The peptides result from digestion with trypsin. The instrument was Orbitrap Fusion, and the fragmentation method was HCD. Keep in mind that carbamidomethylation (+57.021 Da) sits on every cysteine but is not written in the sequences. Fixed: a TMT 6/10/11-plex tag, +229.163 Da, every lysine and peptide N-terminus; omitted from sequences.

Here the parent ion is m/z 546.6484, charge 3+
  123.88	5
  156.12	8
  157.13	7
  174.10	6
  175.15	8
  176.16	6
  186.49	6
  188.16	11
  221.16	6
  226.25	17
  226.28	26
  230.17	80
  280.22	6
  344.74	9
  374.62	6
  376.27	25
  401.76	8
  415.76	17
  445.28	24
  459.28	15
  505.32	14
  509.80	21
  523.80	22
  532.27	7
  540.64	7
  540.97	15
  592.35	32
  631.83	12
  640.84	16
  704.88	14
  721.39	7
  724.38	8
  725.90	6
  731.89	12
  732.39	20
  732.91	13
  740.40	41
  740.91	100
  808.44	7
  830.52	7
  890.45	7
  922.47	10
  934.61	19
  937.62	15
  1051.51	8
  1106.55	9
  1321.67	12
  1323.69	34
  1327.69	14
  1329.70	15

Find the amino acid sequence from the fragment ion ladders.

Precursor neutral mass is 1636.923 Da (m/z 546.6484, charge state 3+).

y ions in order from the C-terminus, measured from water plus a proton (19.018):
y1 376.27: +357.25 = K(+229.16)
y2 505.32: +129.05 = E
y3 592.35: +87.03 = S
y4 721.39: +129.04 = E
y5 808.44: +87.05 = S
y6 922.47: +114.03 = N
y7 1051.51: +129.04 = E
Last y -> MH+ (whole peptide): 586.42 = K(+229.16) with the terminal +229.16

Result: KENSESEK, 1636.924 Da (calculated).

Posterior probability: 99%
Interpreted peaks: 230.17 tag ion | 376.27 y1 | 415.76 b3^2 | 459.28 b4^2 | 505.32 y2 | 523.80 b5^2 | 540.64 precursor-H2O^3 | 540.97 precursor-NH3^3 | 592.35 y3 | 631.83 b7^2 | 721.39 y4 | 808.44 y5 | 830.52 b3 | 922.47 y6 | 1051.51 y7